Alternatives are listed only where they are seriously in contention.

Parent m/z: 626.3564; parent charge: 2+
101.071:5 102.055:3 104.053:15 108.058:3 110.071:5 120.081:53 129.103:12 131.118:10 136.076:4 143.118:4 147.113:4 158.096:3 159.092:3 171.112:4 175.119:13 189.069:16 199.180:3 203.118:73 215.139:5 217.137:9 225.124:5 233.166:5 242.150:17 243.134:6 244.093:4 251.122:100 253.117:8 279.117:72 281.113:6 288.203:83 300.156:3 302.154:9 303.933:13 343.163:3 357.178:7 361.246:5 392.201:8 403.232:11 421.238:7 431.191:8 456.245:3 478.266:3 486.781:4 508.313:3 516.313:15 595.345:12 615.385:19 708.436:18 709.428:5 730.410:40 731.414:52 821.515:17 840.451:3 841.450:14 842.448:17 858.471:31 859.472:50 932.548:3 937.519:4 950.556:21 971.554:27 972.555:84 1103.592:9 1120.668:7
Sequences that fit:
* MGIEILSFTIK (0.99)
Chemical formula: C58H98N12O16S; Error: +3.0 ppm; Share of listed intensity explained: 18%; Cleavages seen: 9 of 10; Protein match: Flotillin-2 (Flot2, Q60634); Organism: Mus musculus
Marked peaks:
147.113 → y1+ +K
361.246 → y3+ +TI
508.313 → y4+ +F
595.345 → y5+ +S
708.436 → y6+ +L
821.515 → y7+ +I
950.556 → y8+ +E
1120.668 → y10+ +GI
189.069 → b2+ +MG
302.154 → b3+ +I
129.103 → y1-H2O+
932.548 → y8-H2O+
102.055 → Imm-E
104.053 → Imm-M
120.081 → Imm-F

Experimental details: The sample was sourced from Mus musculus. Experimental condition: genotype: wild type; health: healthy. Digestion: trypsin. The spectra come from Q Exactive HF-X, and fragmentation was by HCD.